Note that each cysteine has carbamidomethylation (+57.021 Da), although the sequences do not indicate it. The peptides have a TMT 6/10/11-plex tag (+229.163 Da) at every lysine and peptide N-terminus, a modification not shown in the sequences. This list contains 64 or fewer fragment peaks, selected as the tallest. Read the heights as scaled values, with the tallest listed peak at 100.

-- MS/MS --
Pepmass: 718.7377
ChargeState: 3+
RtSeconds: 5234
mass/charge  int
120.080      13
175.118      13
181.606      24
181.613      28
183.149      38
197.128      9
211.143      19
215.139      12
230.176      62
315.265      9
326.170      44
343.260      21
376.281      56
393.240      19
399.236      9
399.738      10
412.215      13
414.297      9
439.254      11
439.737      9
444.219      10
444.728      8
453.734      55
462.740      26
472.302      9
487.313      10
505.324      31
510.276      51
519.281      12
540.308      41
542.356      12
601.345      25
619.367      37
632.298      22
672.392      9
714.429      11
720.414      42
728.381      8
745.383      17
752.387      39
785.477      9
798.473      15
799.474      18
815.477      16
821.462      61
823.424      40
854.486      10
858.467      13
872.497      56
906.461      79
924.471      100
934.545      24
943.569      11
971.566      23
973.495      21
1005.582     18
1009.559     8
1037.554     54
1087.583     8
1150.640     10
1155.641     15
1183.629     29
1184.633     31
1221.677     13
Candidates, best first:
  IEELTGVPIDIISTGPDR [99%]
PTMs: only the fixed ones; Precursor error: +6.0 ppm; Explained intensity: 30%; Cleavages seen: 13 of 17; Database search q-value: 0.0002; Order taken from the database: P8-I9, S13-T14, G15-D17
Peak assignments: 906.461 y_17(2+) | 872.497 b_6 | 326.170 int. PID | 1184.633 y_11 13C | 1183.629 y_11 | 601.345 b_3 | 971.566 b_7 | 632.298 y_6 | 973.495 y_9 | 343.260 b_1 | 745.383 y_7 | 815.477 b_5 | 175.118 y_1 | 858.467 y_8 | 943.569 a_7 | 714.429 b_4 | 439.254 int. PIDI | 444.219 y_4 | 854.486 b_6-H2O | 472.302 b_2 | 315.265 a_1

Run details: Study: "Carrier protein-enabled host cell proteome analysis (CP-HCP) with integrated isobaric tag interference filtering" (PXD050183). Biological source: Escherichia coli. The study tests how a high-abundance recombinant protein (BSA) interferes with quantification of E. coli host cell proteins in TMT-multiplexed carrier-proteome experiments. It compares MS2 and MS3 (SPS with real-time search) acquisition methods and introduces an interference detection channel to flag co-isolation and co-fragmentation. Experimental condition: strain: DH5-alpha; material: cell lysate digest; medium: LB broth. For digestion, trypsin was used. Instrument and fragmentation method: Orbitrap Fusion, HCD.